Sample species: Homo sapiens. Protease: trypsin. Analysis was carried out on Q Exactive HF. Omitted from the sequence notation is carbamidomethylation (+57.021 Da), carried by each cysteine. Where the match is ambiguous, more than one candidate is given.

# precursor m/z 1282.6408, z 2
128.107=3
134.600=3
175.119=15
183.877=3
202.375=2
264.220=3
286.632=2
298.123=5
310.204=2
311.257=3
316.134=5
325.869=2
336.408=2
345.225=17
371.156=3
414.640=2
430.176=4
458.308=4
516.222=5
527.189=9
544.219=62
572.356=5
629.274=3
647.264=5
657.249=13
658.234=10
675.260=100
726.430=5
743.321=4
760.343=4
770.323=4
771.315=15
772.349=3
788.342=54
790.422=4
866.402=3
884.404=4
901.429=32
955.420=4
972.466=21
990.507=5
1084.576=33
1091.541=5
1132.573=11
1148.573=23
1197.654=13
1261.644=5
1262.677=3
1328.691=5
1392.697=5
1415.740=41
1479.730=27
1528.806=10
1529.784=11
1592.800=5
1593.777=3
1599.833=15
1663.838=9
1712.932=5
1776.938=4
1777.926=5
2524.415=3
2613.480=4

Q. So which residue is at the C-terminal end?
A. Arginine, R.

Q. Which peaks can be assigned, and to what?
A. a1+ 128.107, y1+ 175.119, b2-H2O+ 298.123, b2+ 316.134, y3+ 345.225, b3+ 430.176, y4+ 458.308, a4+ 516.222, b4-NH3+ 527.189, b4+ 544.219, y5+ 572.356, a5+ 647.264, b5-H2O+ 657.249, b5-NH3+ 658.234, b5+ 675.260, y7-CH4SO+ 726.430, a6+ 760.343, b6-H2O+ 770.323, b6-NH3+ 771.315, b6+ 788.342, y7+ 790.422, b7-NH3+ 884.404, b7+ 901.429, b8+ 972.466, y9+ 990.507, y11-CH4SO+ 1084.576, y10+ 1091.541, y11+ 1148.573, y12-CH4SO+ 1197.654, y12+ 1261.644, y13+ 1392.697, y14-CH4SO+ 1415.740, y14+ 1479.730, y15+ 1592.800, y16+ 1663.838, y17-CH4SO+ 1712.932, y17+ 1776.938, y17+ iso1 1777.926

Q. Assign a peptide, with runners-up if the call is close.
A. [Acetyl]-ICNNMLLAISMIGTAEAM[Oxidation]NLGIR (0.90)

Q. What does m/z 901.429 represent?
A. m/z 901.429 = b7+; the first 7 residues (ICNNMLL), charge 1+.

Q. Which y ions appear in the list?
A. y1, y3, y4, y5, y7, y9, y10, y11, y12, y13, y14, y15, y16 and y17.

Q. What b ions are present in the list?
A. b2, b3, b4, b5, b6, b7 and b8.

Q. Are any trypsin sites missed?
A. No, none.